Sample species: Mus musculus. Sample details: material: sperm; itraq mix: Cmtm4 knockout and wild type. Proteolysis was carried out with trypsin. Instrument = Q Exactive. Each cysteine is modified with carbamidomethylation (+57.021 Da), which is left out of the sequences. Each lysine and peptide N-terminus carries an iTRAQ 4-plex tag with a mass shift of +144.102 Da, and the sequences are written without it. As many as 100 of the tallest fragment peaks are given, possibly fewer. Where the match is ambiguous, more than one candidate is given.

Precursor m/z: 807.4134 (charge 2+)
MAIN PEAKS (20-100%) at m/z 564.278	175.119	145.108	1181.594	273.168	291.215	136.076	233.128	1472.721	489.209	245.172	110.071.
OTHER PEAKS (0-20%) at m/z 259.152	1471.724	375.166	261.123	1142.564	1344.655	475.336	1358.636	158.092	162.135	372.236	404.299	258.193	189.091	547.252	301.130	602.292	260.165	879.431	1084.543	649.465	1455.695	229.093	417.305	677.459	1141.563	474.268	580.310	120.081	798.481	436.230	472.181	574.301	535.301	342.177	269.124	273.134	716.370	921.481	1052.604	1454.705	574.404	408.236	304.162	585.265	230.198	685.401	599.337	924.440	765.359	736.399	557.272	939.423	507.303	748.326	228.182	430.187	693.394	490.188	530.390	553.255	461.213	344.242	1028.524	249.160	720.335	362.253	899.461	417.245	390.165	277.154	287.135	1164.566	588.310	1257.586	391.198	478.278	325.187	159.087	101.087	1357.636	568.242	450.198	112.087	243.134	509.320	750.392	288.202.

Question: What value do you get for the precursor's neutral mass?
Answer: The expression (m/z − 1.00728) × 2 evaluates to 1612.812 Da.

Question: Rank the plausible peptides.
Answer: {"LTDNQYHYFLR": "very high"}

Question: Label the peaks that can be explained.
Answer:
* 110.071 = immonium H
* 112.087 = immonium R-NH3
* 120.081 = immonium F
* 136.076 = immonium Y
* 145.108 = intact tag
* 158.092 = y1-NH3+
* 175.119 = y1+
* 230.198 = a1+
* 258.193 = b1+
* 288.202 = y2+
* 474.268 = b3+
* 588.310 = b4+
* 716.370 = b5+
* 879.431 = b6+

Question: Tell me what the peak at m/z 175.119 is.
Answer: At m/z 175.119 the ion is y1+, which denotes the last residue (R), charge 1+.

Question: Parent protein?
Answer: EF-hand calcium-binding domain-containing protein 6 (Efcab6, Q6P1E8), residues 1122 to 1132.